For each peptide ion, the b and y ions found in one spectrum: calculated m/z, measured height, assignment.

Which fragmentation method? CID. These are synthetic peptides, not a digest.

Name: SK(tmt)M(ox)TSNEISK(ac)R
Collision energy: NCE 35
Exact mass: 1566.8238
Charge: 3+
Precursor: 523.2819
# m/z | Abund | ion
512.253 | 1.00 | b7++
545.341 | 0.71 | y4
432.257 | 0.68 | y3
788.426 | 0.47 | y6
674.383 | 0.31 | y5
445.297 | 0.29 | b2
568.795 | 0.27 | b8++
390.710 | 0.20 | b5++
447.731 | 0.17 | b6++
347.194 | 0.16 | b4++
562.274 | 0.16 | y9++
875.458 | 0.13 | y7
488.757 | 0.12 | y8++
296.670 | 0.10 | b3++
345.224 | 0.10 | y2
592.333 | 0.09 | b3
612.311 | 0.09 | b9++
697.363 | 0.09 | b10++
780.412 | 0.09 | b5
394.717 | 0.08 | y6++
175.119 | 0.06 | y1
438.233 | 0.06 | y7++
693.380 | 0.05 | b4
976.506 | 0.04 | y8

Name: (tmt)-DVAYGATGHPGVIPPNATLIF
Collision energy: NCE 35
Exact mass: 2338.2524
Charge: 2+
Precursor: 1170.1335
# m/z | Abund | ion
1467.779 | 1.00 | b13
872.488 | 0.71 | y8
1087.594 | 0.52 | b20++
1101.553 | 0.44 | b9
1031.052 | 0.39 | b19++
1238.714 | 0.19 | y12
1354.695 | 0.19 | b12
974.510 | 0.10 | b18++
734.393 | 0.09 | b13++
923.986 | 0.08 | b17++
678.382 | 0.06 | y6
806.425 | 0.05 | b6
964.494 | 0.05 | b8
888.468 | 0.04 | b16++
907.472 | 0.04 | b7
985.572 | 0.04 | y9
515.303 | 0.03 | b3
735.387 | 0.03 | b5
444.266 | 0.02 | b2
1255.627 | 0.02 | b11
1432.795 | 0.02 | y14
1661.885 | 0.02 | b15
345.197 | 0.01 | b1
775.435 | 0.01 | y7
782.920 | 0.01 | b14++
1533.842 | 0.01 | y15
1564.832 | 0.01 | b14

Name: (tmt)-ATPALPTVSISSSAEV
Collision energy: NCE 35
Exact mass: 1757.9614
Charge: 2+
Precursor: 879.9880
# m/z | Abund | ion
683.429 | 1.00 | b5
980.598 | 0.86 | b8
1076.547 | 0.51 | y11
779.378 | 0.46 | y8
1180.714 | 0.36 | b10
579.262 | 0.15 | y6
570.345 | 0.14 | b4
780.482 | 0.14 | b6
402.255 | 0.12 | b2
1267.746 | 0.11 | b11
1067.630 | 0.09 | b9
1189.631 | 0.08 | y12
1357.721 | 0.08 | y14
1512.847 | 0.08 | b14
692.346 | 0.05 | y7
1458.769 | 0.05 | y15
301.207 | 0.04 | b1
492.230 | 0.04 | y5
979.494 | 0.04 | y10
1354.778 | 0.04 | b12
1441.810 | 0.03 | b13
405.198 | 0.01 | y4

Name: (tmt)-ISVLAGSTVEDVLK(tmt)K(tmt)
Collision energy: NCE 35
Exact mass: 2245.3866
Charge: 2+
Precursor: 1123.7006
# m/z | Abund | ion
945.686 | 1.00 | y4
1533.925 | 0.69 | y10
1301.715 | 0.67 | b11
1060.713 | 0.56 | y5
642.439 | 0.51 | b4
1604.962 | 0.49 | y11
713.476 | 0.47 | b5
529.355 | 0.40 | b3
936.066 | 0.35 | b14++
733.534 | 0.33 | y2
1189.756 | 0.32 | y6
857.529 | 0.31 | b7
952.577 | 0.28 | y14++
1389.872 | 0.27 | y8
1186.688 | 0.26 | b10
1718.046 | 0.26 | y12
958.577 | 0.25 | b8
430.286 | 0.24 | b2
770.497 | 0.24 | b6
846.618 | 0.24 | y3
376.276 | 0.21 | y1
1476.904 | 0.19 | y9
1400.783 | 0.18 | b12
1288.824 | 0.17 | y7
1871.125 | 0.17 | b14
1904.147 | 0.17 | y14
1057.646 | 0.14 | b9
859.527 | 0.13 | y12++
909.061 | 0.12 | y13++
767.466 | 0.11 | y10++
1513.867 | 0.10 | b13
343.254 | 0.08 | b1
802.985 | 0.08 | y11++
1817.115 | 0.07 | y13
695.440 | 0.04 | y8++
738.956 | 0.03 | y9++

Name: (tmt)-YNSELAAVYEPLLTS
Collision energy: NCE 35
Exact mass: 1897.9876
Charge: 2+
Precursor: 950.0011
# m/z | Abund | ion
1077.578 | 1.00 | b8
1369.684 | 0.67 | b10
822.424 | 0.62 | y7
921.493 | 0.52 | y8
1240.641 | 0.43 | b9
978.509 | 0.38 | b7
530.318 | 0.29 | y5
659.361 | 0.24 | y6
907.472 | 0.10 | b6
723.351 | 0.05 | b4
836.435 | 0.05 | b5
992.530 | 0.05 | y9

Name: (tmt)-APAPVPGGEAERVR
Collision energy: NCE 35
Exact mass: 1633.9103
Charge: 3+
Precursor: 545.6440
# m/z | Abund | ion
667.862 | 1.00 | y13++
485.757 | 0.63 | y9++
665.418 | 0.58 | b5
469.297 | 0.45 | b3
730.907 | 0.27 | b13++
681.372 | 0.24 | b12++
301.207 | 0.20 | b1
970.506 | 0.16 | y9
315.688 | 0.13 | y5++
215.648 | 0.09 | y3++
583.817 | 0.07 | y11++
175.119 | 0.05 | y1
619.336 | 0.04 | y12++
630.368 | 0.04 | y5
873.454 | 0.04 | y8
1205.636 | 0.04 | b11
274.187 | 0.03 | y2
566.350 | 0.03 | b4
1005.557 | 0.03 | b9
408.720 | 0.02 | y7++
430.288 | 0.02 | y3
437.230 | 0.02 | y8++
816.432 | 0.02 | y7
380.209 | 0.01 | y6++
398.260 | 0.01 | b2
559.331 | 0.01 | y4

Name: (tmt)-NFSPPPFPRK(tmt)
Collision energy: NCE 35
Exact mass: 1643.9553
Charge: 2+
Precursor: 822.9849
# m/z | Abund | ion
1067.656 | 1.00 | y7
578.314 | 0.78 | b3
491.282 | 0.32 | b2
1154.688 | 0.31 | y8
534.332 | 0.25 | y7++
344.213 | 0.21 | b1
970.604 | 0.17 | y6
376.276 | 0.15 | y1
1301.757 | 0.14 | y9
629.430 | 0.10 | y3
772.419 | 0.08 | b5
873.551 | 0.08 | y5
635.351 | 0.07 | b9++
1016.540 | 0.07 | b7
651.382 | 0.06 | y9++
1269.694 | 0.06 | b9
577.848 | 0.05 | y8++
485.805 | 0.03 | y6++
675.366 | 0.03 | b4
776.498 | 0.02 | y4
532.377 | 0.01 | y2

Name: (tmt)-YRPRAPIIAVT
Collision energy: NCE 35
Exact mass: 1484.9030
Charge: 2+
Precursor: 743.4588
# m/z | Abund | ion
683.930 | 1.00 | b10++
634.395 | 0.79 | b9++
684.429 | 0.66 | y7
937.583 | 0.33 | y9
598.877 | 0.18 | b8++
542.335 | 0.15 | b7++
549.335 | 0.15 | b2
613.392 | 0.09 | y6
802.489 | 0.08 | b4
393.234 | 0.06 | b1
873.526 | 0.05 | b5
469.295 | 0.04 | y9++
485.793 | 0.03 | b6++
547.346 | 0.03 | y10++
840.530 | 0.02 | y8
1093.684 | 0.02 | y10
1267.784 | 0.02 | b9
437.266 | 0.01 | b5++
646.387 | 0.01 | b3
1083.662 | 0.01 | b7
1196.747 | 0.01 | b8